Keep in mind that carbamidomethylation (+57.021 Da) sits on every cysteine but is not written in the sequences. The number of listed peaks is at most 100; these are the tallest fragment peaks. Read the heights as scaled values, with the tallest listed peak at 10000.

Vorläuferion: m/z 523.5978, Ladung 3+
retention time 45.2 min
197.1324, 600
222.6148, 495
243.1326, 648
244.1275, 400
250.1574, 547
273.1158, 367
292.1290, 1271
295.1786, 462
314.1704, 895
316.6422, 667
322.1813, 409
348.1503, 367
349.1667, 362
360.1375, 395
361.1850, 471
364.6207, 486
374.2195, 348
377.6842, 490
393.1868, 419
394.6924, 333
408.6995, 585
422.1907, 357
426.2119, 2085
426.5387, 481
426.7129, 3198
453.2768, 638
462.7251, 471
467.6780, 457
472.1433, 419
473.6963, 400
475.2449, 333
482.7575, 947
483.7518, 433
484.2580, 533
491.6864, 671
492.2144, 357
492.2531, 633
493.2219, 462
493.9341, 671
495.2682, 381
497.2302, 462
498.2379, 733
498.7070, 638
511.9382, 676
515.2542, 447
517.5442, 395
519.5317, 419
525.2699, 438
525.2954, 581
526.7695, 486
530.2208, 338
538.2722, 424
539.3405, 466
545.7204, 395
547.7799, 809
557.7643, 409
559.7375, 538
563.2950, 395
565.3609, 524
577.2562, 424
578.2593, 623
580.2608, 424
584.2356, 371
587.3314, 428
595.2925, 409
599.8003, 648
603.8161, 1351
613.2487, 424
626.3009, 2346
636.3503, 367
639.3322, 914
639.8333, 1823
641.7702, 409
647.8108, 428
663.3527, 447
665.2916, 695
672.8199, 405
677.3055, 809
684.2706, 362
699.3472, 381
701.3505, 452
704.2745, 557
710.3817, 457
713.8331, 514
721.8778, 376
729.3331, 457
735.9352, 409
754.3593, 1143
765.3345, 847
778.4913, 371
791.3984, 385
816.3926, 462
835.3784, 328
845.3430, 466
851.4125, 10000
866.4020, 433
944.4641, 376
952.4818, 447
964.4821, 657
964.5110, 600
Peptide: SGFALELPQQHADR (near certain, 99%)
Modifications: none
Theoretical neutral mass: 1567.7743 Da
Intensity explained: 37%
Bonds covered: 8 of 13
Termini: one end was not made by the enzyme
Peak annotations:
361.1850 → y3
498.2379 → y4
626.3009 → y5
754.3593 → y6
377.6842 → y6^2+
851.4125 → y7
426.2119 → y7^2+
964.4821 → y8
482.7575 → y8^2+
603.8161 → y10^2+
639.3322 → y11^2+
292.1290 → b3
273.1158 → y2-17
538.2722 → y9-18^2+
595.2925 → y10-17^2+
314.1704 → internal ALE
677.3055 → internal PQQHAD

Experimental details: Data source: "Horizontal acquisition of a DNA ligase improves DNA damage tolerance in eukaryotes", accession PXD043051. In terms of species, the sample is from Adineta vaga. Recorded for this sample: material: whole animal soluble protein extract. Digestion: trypsin. Recorded on timsTOF Pro.